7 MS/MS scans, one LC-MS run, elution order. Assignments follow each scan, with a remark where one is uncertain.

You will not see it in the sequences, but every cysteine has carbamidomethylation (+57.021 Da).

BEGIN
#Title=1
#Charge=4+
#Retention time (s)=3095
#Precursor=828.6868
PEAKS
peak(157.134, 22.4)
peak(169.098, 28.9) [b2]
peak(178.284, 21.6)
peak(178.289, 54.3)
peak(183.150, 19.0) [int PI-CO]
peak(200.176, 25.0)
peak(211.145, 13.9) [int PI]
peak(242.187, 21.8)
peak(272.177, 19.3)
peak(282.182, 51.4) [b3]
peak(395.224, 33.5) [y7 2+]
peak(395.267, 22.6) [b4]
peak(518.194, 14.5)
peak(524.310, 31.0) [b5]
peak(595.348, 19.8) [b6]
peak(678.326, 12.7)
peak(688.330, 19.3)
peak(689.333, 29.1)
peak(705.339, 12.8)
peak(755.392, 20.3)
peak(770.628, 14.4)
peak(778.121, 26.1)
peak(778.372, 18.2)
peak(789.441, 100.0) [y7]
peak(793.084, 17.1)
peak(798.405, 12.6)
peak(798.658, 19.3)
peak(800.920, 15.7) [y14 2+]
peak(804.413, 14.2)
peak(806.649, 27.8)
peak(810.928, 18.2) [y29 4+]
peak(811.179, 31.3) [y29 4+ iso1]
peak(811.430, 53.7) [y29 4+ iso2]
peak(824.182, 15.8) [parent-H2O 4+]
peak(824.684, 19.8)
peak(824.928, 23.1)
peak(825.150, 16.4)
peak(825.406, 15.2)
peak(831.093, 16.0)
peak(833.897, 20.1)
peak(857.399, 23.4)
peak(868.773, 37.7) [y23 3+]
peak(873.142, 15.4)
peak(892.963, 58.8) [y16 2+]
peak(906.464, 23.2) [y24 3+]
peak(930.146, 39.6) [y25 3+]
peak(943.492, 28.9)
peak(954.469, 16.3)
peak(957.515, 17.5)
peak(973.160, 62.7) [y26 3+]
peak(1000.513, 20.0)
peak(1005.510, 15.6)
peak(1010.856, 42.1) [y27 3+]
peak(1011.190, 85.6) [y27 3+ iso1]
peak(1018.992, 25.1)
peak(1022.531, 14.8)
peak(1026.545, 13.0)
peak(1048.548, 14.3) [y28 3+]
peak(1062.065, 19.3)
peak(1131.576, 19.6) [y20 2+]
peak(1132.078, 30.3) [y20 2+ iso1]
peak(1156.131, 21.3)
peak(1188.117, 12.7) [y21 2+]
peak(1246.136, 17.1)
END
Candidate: APILEALNDLGYEKPSPIQAECIPHLLN[Ammonia-loss]GR
Posterior probability: 35%
Next best: none close
Observed mass: 3310.718 Da

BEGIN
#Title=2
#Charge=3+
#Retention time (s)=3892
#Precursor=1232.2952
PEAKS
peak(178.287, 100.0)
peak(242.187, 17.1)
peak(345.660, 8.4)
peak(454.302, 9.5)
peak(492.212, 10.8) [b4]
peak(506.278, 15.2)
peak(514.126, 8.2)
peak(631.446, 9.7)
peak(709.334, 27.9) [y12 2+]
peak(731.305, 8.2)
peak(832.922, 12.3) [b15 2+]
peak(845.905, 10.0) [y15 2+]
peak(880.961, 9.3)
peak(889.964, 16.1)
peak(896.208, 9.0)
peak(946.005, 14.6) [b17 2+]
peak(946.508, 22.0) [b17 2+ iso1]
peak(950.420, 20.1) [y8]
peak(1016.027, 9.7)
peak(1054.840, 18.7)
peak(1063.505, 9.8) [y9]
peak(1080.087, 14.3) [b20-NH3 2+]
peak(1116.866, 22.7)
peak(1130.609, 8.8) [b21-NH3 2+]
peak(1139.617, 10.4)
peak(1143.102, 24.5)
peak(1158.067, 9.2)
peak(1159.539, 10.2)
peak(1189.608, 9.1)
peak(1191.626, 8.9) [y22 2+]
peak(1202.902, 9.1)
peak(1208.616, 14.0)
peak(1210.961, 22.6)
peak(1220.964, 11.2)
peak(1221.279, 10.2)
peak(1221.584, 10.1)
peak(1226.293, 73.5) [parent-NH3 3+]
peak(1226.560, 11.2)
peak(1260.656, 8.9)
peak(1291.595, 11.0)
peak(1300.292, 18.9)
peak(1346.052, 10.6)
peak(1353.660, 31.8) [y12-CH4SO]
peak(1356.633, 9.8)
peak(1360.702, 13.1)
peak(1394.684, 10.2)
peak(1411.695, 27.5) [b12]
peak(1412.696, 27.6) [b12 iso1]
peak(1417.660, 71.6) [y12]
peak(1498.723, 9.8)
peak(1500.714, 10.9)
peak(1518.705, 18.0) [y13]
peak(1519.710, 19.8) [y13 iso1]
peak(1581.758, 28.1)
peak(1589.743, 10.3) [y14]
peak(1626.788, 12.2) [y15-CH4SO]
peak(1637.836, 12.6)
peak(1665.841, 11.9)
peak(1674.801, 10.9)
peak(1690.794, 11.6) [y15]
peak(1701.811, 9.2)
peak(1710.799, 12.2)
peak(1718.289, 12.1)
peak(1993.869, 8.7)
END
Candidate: EYQAIEQLAEHVPGVLLLTATPEQLGM[Oxidation]ESHFAR isolated at M+1
Posterior probability: 40%
Next best: none close
Observed mass: 3693.864 Da (M+1 peak)

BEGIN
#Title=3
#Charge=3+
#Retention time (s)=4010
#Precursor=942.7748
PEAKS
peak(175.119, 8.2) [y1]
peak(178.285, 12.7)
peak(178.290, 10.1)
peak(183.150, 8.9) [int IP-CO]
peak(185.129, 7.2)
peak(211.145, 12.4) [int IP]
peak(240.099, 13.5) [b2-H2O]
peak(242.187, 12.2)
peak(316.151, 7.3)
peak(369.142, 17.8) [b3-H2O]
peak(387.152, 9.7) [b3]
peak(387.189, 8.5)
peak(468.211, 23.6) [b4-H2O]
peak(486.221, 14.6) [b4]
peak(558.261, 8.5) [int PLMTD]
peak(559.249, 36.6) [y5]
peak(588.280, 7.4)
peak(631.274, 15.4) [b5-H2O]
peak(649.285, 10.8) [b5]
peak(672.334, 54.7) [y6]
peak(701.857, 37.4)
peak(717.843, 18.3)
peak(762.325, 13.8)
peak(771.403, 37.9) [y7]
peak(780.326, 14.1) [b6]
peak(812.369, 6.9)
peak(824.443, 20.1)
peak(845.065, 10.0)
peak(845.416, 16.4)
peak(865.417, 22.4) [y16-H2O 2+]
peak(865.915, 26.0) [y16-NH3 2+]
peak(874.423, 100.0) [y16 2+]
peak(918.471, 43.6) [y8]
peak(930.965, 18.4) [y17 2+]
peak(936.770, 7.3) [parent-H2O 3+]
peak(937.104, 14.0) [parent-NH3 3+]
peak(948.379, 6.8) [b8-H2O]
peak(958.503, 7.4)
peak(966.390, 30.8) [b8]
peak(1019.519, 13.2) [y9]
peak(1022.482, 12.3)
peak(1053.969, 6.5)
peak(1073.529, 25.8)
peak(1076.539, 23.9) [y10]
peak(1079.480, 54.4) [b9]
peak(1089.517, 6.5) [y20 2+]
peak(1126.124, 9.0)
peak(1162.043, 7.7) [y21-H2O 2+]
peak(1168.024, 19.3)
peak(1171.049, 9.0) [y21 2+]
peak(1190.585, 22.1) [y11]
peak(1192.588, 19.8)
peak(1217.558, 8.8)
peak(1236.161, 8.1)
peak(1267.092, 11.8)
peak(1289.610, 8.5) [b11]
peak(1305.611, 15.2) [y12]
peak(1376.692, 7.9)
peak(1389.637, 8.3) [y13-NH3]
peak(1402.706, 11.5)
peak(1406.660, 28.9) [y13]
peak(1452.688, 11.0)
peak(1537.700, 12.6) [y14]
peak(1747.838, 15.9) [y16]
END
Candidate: EQEVYMGEIPLMTDNGTFVIN[Ammonia-loss]GTER
Posterior probability: 70%
Next best: none close
Observed mass: 2825.303 Da

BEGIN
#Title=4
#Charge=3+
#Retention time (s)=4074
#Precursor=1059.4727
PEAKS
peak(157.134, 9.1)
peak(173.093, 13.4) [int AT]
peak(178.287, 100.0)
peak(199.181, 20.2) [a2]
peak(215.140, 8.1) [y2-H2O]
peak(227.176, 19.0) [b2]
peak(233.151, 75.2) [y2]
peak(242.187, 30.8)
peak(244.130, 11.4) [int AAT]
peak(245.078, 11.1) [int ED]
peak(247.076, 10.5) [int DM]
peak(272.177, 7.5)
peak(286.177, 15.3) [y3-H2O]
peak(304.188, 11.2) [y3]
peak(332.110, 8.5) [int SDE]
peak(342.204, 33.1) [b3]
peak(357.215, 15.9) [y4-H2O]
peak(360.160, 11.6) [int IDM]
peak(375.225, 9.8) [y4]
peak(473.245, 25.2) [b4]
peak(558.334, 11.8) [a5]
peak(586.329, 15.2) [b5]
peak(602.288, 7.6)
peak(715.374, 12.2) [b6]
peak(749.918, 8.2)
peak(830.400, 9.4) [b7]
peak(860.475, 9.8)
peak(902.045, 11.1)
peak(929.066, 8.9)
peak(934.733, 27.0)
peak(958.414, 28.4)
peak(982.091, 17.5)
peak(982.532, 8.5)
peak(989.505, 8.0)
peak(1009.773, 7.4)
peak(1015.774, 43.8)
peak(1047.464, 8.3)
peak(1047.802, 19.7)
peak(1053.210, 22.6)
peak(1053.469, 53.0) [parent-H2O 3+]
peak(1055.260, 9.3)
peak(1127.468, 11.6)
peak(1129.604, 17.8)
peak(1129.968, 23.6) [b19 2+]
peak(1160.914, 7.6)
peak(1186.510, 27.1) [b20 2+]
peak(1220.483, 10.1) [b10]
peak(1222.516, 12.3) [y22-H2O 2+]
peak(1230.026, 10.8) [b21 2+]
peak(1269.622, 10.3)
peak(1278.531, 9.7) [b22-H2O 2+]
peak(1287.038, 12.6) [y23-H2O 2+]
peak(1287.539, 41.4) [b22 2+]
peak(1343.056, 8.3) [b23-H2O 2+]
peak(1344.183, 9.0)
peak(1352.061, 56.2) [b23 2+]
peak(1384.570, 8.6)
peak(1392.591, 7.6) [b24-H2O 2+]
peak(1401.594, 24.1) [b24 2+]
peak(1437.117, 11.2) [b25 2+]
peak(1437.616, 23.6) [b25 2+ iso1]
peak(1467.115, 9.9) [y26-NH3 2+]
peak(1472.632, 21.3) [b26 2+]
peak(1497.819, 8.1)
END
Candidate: LIDMLEDCDDVQEVYHN[Ammonia-loss]GEISDEVAATL
Posterior probability: 55%
Next best: LIDMLEDCDDVQ[Ammonia-loss]EVYHNGEISDEVAATL (confidence 10%)
Observed mass: 3175.396 Da

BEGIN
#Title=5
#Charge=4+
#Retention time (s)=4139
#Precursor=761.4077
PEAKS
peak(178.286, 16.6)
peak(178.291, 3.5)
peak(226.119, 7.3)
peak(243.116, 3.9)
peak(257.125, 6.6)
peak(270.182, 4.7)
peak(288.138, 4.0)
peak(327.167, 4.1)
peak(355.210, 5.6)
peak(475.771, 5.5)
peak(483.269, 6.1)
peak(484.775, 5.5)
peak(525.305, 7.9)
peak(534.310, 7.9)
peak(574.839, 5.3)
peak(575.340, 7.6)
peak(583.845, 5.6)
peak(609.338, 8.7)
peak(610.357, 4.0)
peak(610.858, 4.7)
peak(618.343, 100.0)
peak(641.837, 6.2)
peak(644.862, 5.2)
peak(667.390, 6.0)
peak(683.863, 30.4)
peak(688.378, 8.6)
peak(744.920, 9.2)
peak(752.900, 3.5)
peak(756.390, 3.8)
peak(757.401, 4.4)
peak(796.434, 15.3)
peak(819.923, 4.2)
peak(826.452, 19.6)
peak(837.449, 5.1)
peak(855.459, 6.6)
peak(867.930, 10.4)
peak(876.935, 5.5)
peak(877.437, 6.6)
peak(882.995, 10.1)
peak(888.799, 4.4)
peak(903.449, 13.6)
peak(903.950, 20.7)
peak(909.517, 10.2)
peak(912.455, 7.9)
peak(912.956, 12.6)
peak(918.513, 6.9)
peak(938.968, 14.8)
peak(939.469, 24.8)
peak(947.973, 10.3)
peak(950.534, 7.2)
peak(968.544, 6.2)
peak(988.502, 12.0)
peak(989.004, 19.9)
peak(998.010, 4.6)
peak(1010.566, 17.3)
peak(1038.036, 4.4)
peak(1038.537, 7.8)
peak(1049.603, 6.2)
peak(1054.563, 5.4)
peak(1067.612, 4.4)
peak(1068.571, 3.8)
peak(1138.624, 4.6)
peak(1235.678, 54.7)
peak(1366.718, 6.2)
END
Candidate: unassigned
Observed mass: 3041.602 Da

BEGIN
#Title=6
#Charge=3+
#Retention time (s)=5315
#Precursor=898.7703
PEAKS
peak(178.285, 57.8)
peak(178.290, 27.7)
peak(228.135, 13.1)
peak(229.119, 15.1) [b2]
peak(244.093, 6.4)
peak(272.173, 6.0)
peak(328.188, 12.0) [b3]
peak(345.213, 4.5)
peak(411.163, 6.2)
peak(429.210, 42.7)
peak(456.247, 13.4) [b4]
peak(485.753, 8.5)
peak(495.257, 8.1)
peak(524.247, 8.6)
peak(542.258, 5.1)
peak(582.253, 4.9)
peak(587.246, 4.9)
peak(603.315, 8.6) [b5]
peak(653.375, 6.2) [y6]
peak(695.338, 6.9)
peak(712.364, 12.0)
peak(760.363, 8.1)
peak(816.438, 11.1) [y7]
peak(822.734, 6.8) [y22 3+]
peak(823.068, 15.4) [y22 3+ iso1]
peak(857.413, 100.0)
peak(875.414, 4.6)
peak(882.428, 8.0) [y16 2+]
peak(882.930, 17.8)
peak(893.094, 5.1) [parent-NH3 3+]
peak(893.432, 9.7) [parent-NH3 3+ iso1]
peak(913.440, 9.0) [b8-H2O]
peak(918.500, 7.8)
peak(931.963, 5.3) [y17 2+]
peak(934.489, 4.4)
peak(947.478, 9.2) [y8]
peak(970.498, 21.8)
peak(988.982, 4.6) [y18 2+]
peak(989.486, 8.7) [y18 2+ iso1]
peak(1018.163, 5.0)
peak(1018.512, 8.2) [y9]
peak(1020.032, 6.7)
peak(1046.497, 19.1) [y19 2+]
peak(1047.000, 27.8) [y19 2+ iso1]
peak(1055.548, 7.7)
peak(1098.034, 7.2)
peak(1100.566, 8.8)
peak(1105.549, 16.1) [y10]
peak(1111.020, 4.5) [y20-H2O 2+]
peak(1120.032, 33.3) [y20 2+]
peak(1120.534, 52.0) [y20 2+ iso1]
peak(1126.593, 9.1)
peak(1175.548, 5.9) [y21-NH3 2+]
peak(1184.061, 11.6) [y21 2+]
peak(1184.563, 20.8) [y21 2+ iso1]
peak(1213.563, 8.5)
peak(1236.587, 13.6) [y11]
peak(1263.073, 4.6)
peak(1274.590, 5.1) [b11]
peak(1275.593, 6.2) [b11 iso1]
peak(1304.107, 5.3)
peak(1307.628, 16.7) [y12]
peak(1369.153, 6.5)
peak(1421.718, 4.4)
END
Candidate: LDVQFDNVE[Methyl]EAIAMSAMYAANHLK
Posterior probability: 45%
Next best: LDVQFDNVEE[Methyl]AIAMSAMYAANHLK (confidence 45%)
Organism: Escherichia coli
Observed mass: 2693.289 Da

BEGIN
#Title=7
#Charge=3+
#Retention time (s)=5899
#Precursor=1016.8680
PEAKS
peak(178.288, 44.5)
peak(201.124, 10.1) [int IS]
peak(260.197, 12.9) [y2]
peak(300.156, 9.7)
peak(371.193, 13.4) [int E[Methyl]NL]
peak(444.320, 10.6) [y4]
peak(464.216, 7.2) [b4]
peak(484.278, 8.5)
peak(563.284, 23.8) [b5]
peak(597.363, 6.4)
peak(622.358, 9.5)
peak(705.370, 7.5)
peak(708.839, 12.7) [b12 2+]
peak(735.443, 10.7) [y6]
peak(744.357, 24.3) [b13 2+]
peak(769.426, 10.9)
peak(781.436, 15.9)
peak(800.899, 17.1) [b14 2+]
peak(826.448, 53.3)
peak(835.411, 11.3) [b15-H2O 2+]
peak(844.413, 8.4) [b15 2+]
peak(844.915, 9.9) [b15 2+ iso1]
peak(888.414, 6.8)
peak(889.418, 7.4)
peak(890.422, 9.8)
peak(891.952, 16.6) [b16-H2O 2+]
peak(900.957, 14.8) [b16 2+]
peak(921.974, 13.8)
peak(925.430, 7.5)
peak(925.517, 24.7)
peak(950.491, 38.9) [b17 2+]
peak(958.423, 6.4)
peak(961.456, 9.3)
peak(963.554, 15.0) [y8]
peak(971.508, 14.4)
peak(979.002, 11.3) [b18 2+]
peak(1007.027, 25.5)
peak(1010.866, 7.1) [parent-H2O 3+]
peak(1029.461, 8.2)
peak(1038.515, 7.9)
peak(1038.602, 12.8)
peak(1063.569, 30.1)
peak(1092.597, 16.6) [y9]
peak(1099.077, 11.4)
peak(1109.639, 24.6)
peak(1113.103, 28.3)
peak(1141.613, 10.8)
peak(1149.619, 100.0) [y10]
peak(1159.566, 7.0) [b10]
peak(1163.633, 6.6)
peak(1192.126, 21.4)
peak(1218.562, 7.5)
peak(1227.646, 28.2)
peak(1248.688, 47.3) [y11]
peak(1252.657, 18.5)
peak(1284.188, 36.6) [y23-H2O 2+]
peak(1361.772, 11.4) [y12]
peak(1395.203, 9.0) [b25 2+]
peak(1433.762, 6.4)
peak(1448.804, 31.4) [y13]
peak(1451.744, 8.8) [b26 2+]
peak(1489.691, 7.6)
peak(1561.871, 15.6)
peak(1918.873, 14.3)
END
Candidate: YGDKVPE[Methyl]NLEEQAISLVGEDLYQALIK
Posterior probability: 40%
Next best: YGDKVPENLE[Methyl]EQAISLVGEDLYQALIK (confidence 40%)
Organism: Escherichia coli
Observed mass: 3047.582 Da

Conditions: Organism(s): Escherichia coli. Sample conditions: fraction: peptide SEC fraction 6. The digest was prepared with trypsin. Mass spectrometer Orbitrap Fusion Lumos, fragmentation HCD.